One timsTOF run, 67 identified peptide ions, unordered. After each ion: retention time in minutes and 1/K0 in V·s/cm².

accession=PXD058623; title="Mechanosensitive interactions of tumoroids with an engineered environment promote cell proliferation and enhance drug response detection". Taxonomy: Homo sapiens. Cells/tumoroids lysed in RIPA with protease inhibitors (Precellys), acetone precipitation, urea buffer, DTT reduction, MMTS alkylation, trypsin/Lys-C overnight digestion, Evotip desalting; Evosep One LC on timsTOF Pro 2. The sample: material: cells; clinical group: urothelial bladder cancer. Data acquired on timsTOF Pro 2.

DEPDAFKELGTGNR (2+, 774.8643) RT 22.0 min; 1/K0 = 0.978
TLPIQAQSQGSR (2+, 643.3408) RT 14.5 min; 1/K0 = 0.883
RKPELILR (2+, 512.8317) RT 12.6 min; 1/K0 = 0.836
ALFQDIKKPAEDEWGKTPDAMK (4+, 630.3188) RT 25.7 min; 1/K0 = 0.887
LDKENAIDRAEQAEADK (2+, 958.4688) RT 14.2 min; 1/K0 = 1.119
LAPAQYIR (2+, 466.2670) RT 19.5 min; 1/K0 = 0.789
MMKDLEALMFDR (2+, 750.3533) RT 35.7 min; 1/K0 = 0.995
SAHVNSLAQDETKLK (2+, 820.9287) RT 11.7 min; 1/K0 = 1.096
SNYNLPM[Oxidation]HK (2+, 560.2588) RT 9.4 min; 1/K0 = 0.827
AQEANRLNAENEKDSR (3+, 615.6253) RT 6.1 min; 1/K0 = 0.825
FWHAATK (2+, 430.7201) RT 10.2 min; 1/K0 = 0.757
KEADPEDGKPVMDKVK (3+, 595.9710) RT 8.7 min; 1/K0 = 0.838
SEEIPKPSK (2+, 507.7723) RT 8.1 min; 1/K0 = 0.806
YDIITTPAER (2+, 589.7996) RT 22.1 min; 1/K0 = 0.871
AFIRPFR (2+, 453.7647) RT 19.9 min; 1/K0 = 0.827
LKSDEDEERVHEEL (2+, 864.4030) RT 12.5 min; 1/K0 = 1.020
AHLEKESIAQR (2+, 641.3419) RT 7.0 min; 1/K0 = 0.909
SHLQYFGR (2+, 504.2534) RT 14.4 min; 1/K0 = 0.811
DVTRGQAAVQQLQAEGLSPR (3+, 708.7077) RT 25.6 min; 1/K0 = 0.944
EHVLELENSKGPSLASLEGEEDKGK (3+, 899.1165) RT 24.8 min; 1/K0 = 1.063
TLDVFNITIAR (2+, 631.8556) RT 38.3 min; 1/K0 = 0.892
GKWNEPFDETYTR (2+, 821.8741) RT 22.6 min; 1/K0 = 1.009
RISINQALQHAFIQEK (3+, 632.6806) RT 29.5 min; 1/K0 = 0.892
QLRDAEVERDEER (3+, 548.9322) RT 7.8 min; 1/K0 = 0.818
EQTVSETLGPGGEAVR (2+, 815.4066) RT 18.4 min; 1/K0 = 0.984
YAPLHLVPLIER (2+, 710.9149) RT 33.8 min; 1/K0 = 0.991
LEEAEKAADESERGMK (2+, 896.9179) RT 9.5 min; 1/K0 = 1.096
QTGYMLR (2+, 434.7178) RT 15.1 min; 1/K0 = 0.767
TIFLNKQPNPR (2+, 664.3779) RT 15.1 min; 1/K0 = 0.950
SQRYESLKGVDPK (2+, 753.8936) RT 10.2 min; 1/K0 = 0.957
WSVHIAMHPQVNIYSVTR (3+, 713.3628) RT 31.3 min; 1/K0 = 0.951
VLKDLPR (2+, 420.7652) RT 11.1 min; 1/K0 = 0.810
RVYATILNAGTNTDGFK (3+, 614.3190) RT 25.8 min; 1/K0 = 0.870
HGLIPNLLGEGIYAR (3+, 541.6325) RT 35.7 min; 1/K0 = 0.852
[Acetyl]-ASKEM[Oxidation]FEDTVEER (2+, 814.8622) RT 19.1 min; 1/K0 = 1.023
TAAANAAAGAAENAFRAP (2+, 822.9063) RT 26.4 min; 1/K0 = 1.137
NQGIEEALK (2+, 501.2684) RT 16.2 min; 1/K0 = 0.813
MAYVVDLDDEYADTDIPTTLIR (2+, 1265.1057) RT 40.5 min; 1/K0 = 1.238
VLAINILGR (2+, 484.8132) RT 34.2 min; 1/K0 = 0.803
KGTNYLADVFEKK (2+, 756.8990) RT 25.2 min; 1/K0 = 1.004
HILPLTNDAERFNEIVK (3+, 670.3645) RT 30.4 min; 1/K0 = 0.927
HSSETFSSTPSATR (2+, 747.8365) RT 8.8 min; 1/K0 = 0.943
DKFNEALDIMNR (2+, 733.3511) RT 29.1 min; 1/K0 = 0.974
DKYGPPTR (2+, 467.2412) RT 7.6 min; 1/K0 = 0.763
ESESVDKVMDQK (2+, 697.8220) RT 11.6 min; 1/K0 = 0.967
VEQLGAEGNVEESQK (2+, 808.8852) RT 12.6 min; 1/K0 = 0.998
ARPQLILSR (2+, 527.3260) RT 16.6 min; 1/K0 = 0.827
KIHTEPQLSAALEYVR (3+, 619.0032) RT 28.1 min; 1/K0 = 0.892
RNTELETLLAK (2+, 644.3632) RT 25.2 min; 1/K0 = 0.931
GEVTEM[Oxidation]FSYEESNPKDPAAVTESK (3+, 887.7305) RT 21.5 min; 1/K0 = 0.915
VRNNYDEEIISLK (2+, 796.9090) RT 24.0 min; 1/K0 = 1.051
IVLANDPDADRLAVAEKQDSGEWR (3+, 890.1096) RT 26.5 min; 1/K0 = 1.062
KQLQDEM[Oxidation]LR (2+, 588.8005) RT 8.7 min; 1/K0 = 0.865
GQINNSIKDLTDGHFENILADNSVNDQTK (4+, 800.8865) RT 34.8 min; 1/K0 = 0.987
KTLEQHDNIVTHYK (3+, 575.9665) RT 9.5 min; 1/K0 = 0.795
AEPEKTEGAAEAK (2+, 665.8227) RT 5.2 min; 1/K0 = 0.880
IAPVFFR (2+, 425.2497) RT 31.1 min; 1/K0 = 0.768
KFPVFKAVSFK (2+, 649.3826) RT 26.6 min; 1/K0 = 0.964
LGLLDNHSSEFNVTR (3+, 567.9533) RT 27.9 min; 1/K0 = 0.777
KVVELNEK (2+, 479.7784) RT 7.3 min; 1/K0 = 0.794
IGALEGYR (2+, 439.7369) RT 17.2 min; 1/K0 = 0.781
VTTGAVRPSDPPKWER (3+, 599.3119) RT 13.6 min; 1/K0 = 0.844
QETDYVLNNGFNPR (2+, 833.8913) RT 26.5 min; 1/K0 = 1.018
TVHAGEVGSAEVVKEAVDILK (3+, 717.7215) RT 34.0 min; 1/K0 = 0.990
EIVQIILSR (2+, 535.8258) RT 33.4 min; 1/K0 = 0.831
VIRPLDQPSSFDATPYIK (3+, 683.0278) RT 30.1 min; 1/K0 = 0.879
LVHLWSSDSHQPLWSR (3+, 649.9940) RT 29.3 min; 1/K0 = 0.810